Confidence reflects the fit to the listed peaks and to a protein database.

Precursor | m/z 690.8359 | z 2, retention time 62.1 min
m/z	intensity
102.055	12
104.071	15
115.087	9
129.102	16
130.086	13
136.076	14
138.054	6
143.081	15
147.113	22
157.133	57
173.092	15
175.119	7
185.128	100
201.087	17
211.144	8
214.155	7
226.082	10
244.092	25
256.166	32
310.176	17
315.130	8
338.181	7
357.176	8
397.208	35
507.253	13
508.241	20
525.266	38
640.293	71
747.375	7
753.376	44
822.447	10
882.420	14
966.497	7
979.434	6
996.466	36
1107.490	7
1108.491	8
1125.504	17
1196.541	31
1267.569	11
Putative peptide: IAAENELN[+0.9840]QSYK (0.99)
PTMs: deamidation on N8 | Precursor error: +0.3 ppm | Bond coverage: 11 of 11 | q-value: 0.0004 | From protein: Importin-8 (IPO8, O15397) | Protein positions: 20-31 | Taxon: Homo sapiens | Neutral mass: 1379.657 Da | Stretches of unproven order: none
Fragment matches:
mz,ion
102.06,imm. E
115.09,AA-CO internal
129.10,y(1)-H2O
130.09,y(1)-NH3
136.08,imm. Y
143.08,AA internal
147.11,y(1)
157.13,a(2)
173.09,AE-CO internal
185.13,b(2)
201.09,AE internal
226.08,EN-H2O internal
244.09,EN internal
256.17,b(3)
310.18,y(2)
315.13,AEN internal
357.18,NEL internal
397.21,y(3)
507.25,y(4)-H2O
508.24,y(4)-NH3
525.27,y(4)
640.29,y(5)
753.38,y(6)
882.42,y(7)
979.43,y(8)-NH3
996.47,y(8)
1107.49,y(9)-H2O
1108.49,y(9)-H2O M+1
1125.50,y(9)
1196.54,y(10)
1267.57,y(11)

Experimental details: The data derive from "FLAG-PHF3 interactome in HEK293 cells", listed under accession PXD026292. Sample organism: Homo sapiens. Recorded for this sample: strain: HEK293T; material: cells (anti-FLAG immunoprecipitate); treatment: empty vector control; time: 48 h after transfection; extract: glycine eluate, trypsin digest. Peptides were generated by digestion with trypsin. MS2 spectra: HCD, acquired on Q Exactive.